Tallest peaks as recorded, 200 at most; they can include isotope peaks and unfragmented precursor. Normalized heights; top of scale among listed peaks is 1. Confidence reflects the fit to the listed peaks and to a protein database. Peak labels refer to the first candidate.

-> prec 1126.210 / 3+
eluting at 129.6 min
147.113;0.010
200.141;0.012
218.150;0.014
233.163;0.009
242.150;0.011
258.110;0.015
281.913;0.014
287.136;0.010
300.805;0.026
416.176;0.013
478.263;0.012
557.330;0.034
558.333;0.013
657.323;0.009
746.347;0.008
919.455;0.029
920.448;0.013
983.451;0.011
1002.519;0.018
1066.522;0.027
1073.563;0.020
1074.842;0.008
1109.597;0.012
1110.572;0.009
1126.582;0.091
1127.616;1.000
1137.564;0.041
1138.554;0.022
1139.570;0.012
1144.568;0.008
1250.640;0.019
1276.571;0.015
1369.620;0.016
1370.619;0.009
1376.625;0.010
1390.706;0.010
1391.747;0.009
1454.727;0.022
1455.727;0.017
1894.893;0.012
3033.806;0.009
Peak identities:
  1137.564 y10
  557.330 y5
  919.455 y8
  1066.522 y9
  1454.727 y13
  1073.563 y10-CH4SO
  1250.640 y11
  1002.519 y9-CH4SO
  1455.727 y13+i
  258.110 int QE
  218.150 y2
  558.333 y5+i
  416.176 b4
  200.141 y2-H2O
  983.451 b8
  242.150 int QL
  147.113 y1
  287.136 b3
  657.323 b6
  746.347 b13^2
Possible peptides:
1. TGQEQLYYVGHSQGC(cam)TIGFIAFSQM(ox)PELAK [90%]
Formula: C150H226N38O47S2
Calculated mass: 3375.5904 Da
Intensity explained: 21%
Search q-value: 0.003
From protein: Lipase (Lipa, A0A0G2K7Y6)
Position in protein: 161-190
Species: Rattus norvegicus

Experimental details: Derived from Rattus norvegicus. Recorded for this sample: strain: Sprague-Dawley; material: liver; treatment: none (standard diet alone); dose: 0 mg/kg body weight; medium: standard diet; time: 12 weeks. Digestion protease: trypsin. Acquisition: HCD on Q Exactive.